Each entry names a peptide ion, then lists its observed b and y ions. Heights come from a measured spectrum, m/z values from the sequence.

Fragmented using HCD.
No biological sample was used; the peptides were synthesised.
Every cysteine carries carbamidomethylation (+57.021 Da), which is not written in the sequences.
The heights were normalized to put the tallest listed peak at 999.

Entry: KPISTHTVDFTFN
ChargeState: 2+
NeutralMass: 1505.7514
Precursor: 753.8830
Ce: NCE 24
mz_values: [614.322, 687.856, 280.129, 563.798, 1227.637, 1126.589, 864.494, 381.177, 133.061, 490.264, 979.521, 528.245, 664.378, 643.272, 339.239, 765.425, 1168.527, 1378.664, 689.836, 527.319, 1374.705, 742.341, 432.751, 843.388, 226.155, 426.271, 383.216]
intensity_values: [999, 913, 516, 280, 276, 248, 232, 163, 161, 161, 155, 94, 92, 84, 82, 60, 54, 48, 42, 40, 39, 38, 31, 30, 28, 27, 21]
annotation: ["b(11)^2+", "b(12)^2+", "y(2)", "b(10)^2+", "b(11)", "b(10)", "b(8)", "y(3)", "y(1)", "b(9)^2+", "b(9)", "y(4)", "b(6)", "y(5)", "b(3)", "b(7)", "y(10)", "y(12)", "y(12)^2+", "b(5)", "b(12)", "y(6)", "b(8)^2+", "y(7)", "b(2)", "b(4)", "b(7)^2+"]

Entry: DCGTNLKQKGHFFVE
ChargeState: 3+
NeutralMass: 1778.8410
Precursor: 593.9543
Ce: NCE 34
mz_values: [148.060, 276.065, 247.129, 752.899, 693.833, 767.367, 620.299, 735.346, 333.086, 863.441, 434.134, 616.843, 560.301, 661.261, 673.864, 394.197, 678.325, 991.500, 1119.595, 816.901, 548.177, 541.266]
intensity_values: [999, 492, 447, 284, 180, 167, 96, 80, 69, 67, 66, 62, 61, 60, 56, 51, 41, 37, 35, 30, 25, 23]
annotation: ["y(1)", "b(2)", "y(2)", "y(13)^2+", "b(12)^2+", "b(13)^2+", "b(11)^2+", "y(6)", "b(3)", "y(7)", "b(4)", "y(10)^2+", "y(9)^2+", "b(6)", "y(11)^2+", "y(3)", "y(5)", "y(8)", "y(9)", "b(14)^2+", "b(5)", "y(4)"]

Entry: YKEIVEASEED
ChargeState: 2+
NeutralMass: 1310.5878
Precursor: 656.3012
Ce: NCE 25
mz_values: [633.361, 1049.515, 263.087, 833.440, 762.403, 534.292, 679.242, 134.045, 920.472, 479.162, 550.199, 292.166, 778.310, 589.782, 421.208, 1178.558, 392.130, 525.261, 1020.437, 460.740, 1148.532, 417.224, 891.394]
intensity_values: [999, 855, 819, 792, 593, 560, 556, 458, 424, 378, 368, 349, 292, 222, 210, 208, 207, 128, 65, 53, 40, 35, 31]
annotation: ["b(5)", "b(9)", "y(2)", "b(7)", "b(6)", "b(4)", "y(6)", "y(1)", "b(8)", "y(4)", "y(5)", "b(2)", "y(7)", "b(10)^2+", "b(3)", "b(10)", "y(3)", "b(9)^2+", "y(9)", "b(8)^2+", "y(10)", "b(7)^2+", "y(8)"]

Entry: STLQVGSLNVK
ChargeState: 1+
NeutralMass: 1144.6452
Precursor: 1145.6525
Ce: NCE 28
mz_values: [617.362, 716.430, 999.547, 360.224, 473.308, 430.230, 529.298, 560.340, 900.479, 957.573, 786.436, 586.320, 844.489, 673.352, 147.113]
intensity_values: [999, 648, 535, 363, 347, 337, 274, 265, 233, 218, 172, 156, 155, 147, 45]
annotation: ["y(6)", "y(7)", "b(10)", "y(3)", "y(4)", "b(4)", "b(5)", "y(5)", "b(9)", "y(9)", "b(8)", "b(6)", "y(8)", "b(7)", "y(1)"]

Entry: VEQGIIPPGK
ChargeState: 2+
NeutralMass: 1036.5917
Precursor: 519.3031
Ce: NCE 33
mz_values: [809.488, 229.118, 398.240, 147.113, 938.531, 405.248, 469.769, 681.429, 204.134, 301.187]
intensity_values: [999, 604, 519, 416, 358, 128, 98, 85, 68, 65]
annotation: ["y(8)", "b(2)", "y(4)", "y(1)", "y(9)", "y(8)^2+", "y(9)^2+", "y(7)", "y(2)", "y(3)"]

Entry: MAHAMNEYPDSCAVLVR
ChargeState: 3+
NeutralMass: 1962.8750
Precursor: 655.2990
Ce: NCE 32
mz_values: [1016.519, 785.307, 508.763, 804.440, 919.467, 557.377, 411.181, 948.370, 340.144, 387.271, 486.340, 656.264, 175.119, 717.408, 542.221, 274.187, 393.157, 590.295, 359.207, 328.636, 402.723, 1179.583, 474.689, 1160.450, 203.085, 523.215, 739.779, 580.729, 1478.550, 624.245, 243.674, 1247.482]
intensity_values: [999, 817, 657, 543, 384, 365, 293, 263, 262, 260, 249, 240, 239, 216, 174, 109, 84, 44, 24, 17, 16, 15, 13, 10, 9, 7, 7, 6, 6, 5, 5, 5]
annotation: ["y(9)", "b(7)", "y(9)^2+", "y(7)", "y(8)", "y(5)", "b(4)", "b(8)", "b(3)", "y(3)", "y(4)", "b(6)", "y(1)", "y(6)", "b(5)", "y(2)", "b(7)^2+", "y(10)^2+", "y(6)^2+", "b(6)^2+", "y(7)^2+", "y(10)", "b(8)^2+", "b(10)", "b(2)", "b(9)^2+", "b(13)^2+", "b(10)^2+", "b(13)", "b(11)^2+", "y(4)^2+", "b(11)"]

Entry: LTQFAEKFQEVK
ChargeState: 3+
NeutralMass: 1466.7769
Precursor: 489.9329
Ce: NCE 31
mz_values: [490.266, 677.854, 489.766, 563.301, 147.113, 627.330, 246.181, 215.139, 650.351, 978.525, 1125.594, 778.446, 907.488, 454.248, 503.282, 375.224, 389.727, 325.679, 343.198, 483.258]
intensity_values: [999, 582, 386, 339, 245, 217, 171, 151, 142, 104, 90, 70, 64, 48, 40, 35, 33, 17, 16, 14]
annotation: ["b(4)", "y(11)^2+", "y(8)^2+", "y(9)^2+", "y(1)", "y(10)^2+", "y(2)", "b(2)", "y(5)", "y(8)", "y(9)", "y(6)", "y(7)", "y(7)^2+", "y(4)", "y(3)", "y(6)^2+", "y(5)^2+", "b(3)", "b(8)^2+"]

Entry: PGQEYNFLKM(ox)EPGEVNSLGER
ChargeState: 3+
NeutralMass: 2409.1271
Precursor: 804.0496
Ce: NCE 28
mz_values: [1057.527, 529.267, 677.311, 675.342, 774.410, 412.183, 283.140, 960.474, 731.354, 918.451, 1157.044, 1186.570, 999.983, 949.441, 1064.504, 1077.536, 1353.614, 787.896, 836.357, 861.430, 561.299, 689.289, 1333.605, 361.183, 575.246, 818.869, 175.119, 155.081, 903.453, 612.790, 474.267, 1128.534, 754.348, 725.837, 925.425, 667.306, 593.789, 181.095]
intensity_values: [999, 688, 376, 326, 275, 271, 260, 251, 244, 208, 207, 194, 193, 178, 167, 130, 128, 126, 125, 124, 111, 106, 99, 96, 95, 94, 90, 89, 85, 79, 73, 62, 62, 40, 39, 34, 29, 27]
annotation: ["y(10)", "y(10)^2+", "b(11)^2+", "y(6)", "y(7)", "b(4)", "b(3)", "y(9)", "y(13)^2+", "y(16)^2+", "y(20)^2+", "y(11)", "y(17)^2+", "b(8)", "y(18)^2+", "b(9)", "b(11)", "y(14)^2+", "b(7)", "y(15)^2+", "y(5)", "b(6)", "y(12)", "y(3)", "b(5)", "b(14)^2+", "y(1)", "b(2)", "y(8)", "b(10)^2+", "y(4)", "y(19)^2+", "b(13)^2+", "b(12)^2+", "b(16)^2+", "y(12)^2+", "y(11)^2+", "y(3)^2+"]

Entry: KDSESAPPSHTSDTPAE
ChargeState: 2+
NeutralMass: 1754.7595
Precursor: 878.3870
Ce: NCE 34
mz_values: [316.150, 1138.501, 618.273, 244.129, 219.098, 670.292, 417.198, 331.161, 1036.469, 720.815, 899.411, 1041.448, 857.364, 715.326, 547.236, 460.204, 569.262, 1339.576, 804.860, 1440.624, 769.342, 1137.517, 1296.570, 518.738, 148.060, 944.396, 720.305, 1209.538, 569.754, 612.778, 812.378]
intensity_values: [999, 603, 404, 206, 167, 163, 128, 93, 93, 88, 78, 78, 77, 73, 72, 71, 57, 55, 54, 50, 44, 37, 36, 35, 34, 31, 27, 23, 19, 16, 14]
annotation: ["y(3)", "y(11)", "b(6)", "b(2)", "y(2)", "b(13)^2+", "y(4)", "b(3)", "b(10)", "b(14)^2+", "b(9)", "y(10)", "y(8)", "b(7)", "b(5)", "b(4)", "b(11)^2+", "b(13)", "b(16)^2+", "b(14)", "b(15)^2+", "b(11)", "y(13)", "b(10)^2+", "y(1)", "y(9)", "y(7)", "y(12)", "y(11)^2+", "b(12)^2+", "b(8)"]